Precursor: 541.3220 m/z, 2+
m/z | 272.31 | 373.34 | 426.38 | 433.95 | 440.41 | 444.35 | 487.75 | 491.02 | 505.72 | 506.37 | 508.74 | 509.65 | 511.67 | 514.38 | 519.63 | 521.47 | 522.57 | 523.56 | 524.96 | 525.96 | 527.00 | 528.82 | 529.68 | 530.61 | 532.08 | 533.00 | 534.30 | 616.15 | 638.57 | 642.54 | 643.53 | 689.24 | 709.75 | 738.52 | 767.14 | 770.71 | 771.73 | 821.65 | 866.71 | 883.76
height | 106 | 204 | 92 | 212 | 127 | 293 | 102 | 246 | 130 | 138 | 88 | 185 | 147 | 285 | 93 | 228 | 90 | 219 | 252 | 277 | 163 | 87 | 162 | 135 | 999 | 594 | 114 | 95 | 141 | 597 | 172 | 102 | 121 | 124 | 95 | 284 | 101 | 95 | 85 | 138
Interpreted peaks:
  272.31 y2
  373.34 y3
  444.35 y4
  642.54 y6
  770.71 y7
  883.76 y8
  491.02 y9++
  440.41 b4
  638.57 b6
  426.38 y4-H2O
  521.47 b5-H2O
  532.08 p-H2O++
  522.57 b5-H2O isotope
  643.53 y6 isotope
  771.73 y7 isotope
Top hit: TPLQVVATPR - 99%
Modifications: none | Molecular formula: C48H84N14O14 | Theoretical neutral mass: 1080.6291 Da | Precursor mass error: +0.3 ppm | Matched intensity: 48% | Backbone bonds with an ion: 7 of 9 | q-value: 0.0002

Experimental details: The biological source of the sample is Selaginella moellendorffii. Recorded for this sample: run type: fraction series; material: green tissue; extract: native protein extract, size exclusion chromatography; fraction: SEC fraction 06. Proteins were subjected to digestion with trypsin. Mass spectrometer: Orbitrap Fusion Lumos. MS2 resolution: low (0.5 m/z tolerance).